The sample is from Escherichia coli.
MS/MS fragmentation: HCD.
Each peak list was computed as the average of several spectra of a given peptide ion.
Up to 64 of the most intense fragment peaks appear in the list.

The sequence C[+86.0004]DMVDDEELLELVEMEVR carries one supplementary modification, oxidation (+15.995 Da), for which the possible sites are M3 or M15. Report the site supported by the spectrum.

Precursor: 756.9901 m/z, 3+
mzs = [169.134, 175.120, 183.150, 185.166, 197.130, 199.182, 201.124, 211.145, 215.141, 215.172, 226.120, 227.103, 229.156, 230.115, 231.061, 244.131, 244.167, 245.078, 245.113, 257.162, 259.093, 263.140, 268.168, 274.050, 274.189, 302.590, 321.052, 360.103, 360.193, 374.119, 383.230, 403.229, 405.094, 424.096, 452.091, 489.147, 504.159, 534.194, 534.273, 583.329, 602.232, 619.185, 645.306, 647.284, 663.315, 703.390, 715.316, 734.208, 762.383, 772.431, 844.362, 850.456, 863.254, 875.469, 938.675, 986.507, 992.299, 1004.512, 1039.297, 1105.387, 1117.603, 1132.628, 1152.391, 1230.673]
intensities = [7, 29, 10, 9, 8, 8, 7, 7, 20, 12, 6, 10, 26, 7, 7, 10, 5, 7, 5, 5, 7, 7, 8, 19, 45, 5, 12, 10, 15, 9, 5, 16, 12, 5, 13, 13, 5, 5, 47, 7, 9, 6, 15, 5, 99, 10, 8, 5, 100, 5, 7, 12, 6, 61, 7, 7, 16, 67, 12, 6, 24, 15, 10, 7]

Judged by y5 at 663.315, y6 at 762.383 and y8 at 1004.512, the fit is to M3 and not to M15. So it is M3: C[+86.0004]DM[+15.9949]VDDEELLELVEMEVR.

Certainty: 0.99
Peak labels: {"175.12": "y1", "231.06": "internal DD", "245.08": "internal DE", "257.16": "y2-NH3", "259.09": "internal EE", "274.19": "y2", "360.10": "internal DDE", "374.12": "internal DEE", "403.23": "y3", "489.15": "internal DDEE", "534.27": "y4", "645.31": "y5-H2O", "663.32": "y5", "762.38": "y6", "875.47": "y7", "986.51": "y8-H2O", "1004.51": "y8", "1039.30": "b8", "1117.60": "y9", "1230.67": "y10"}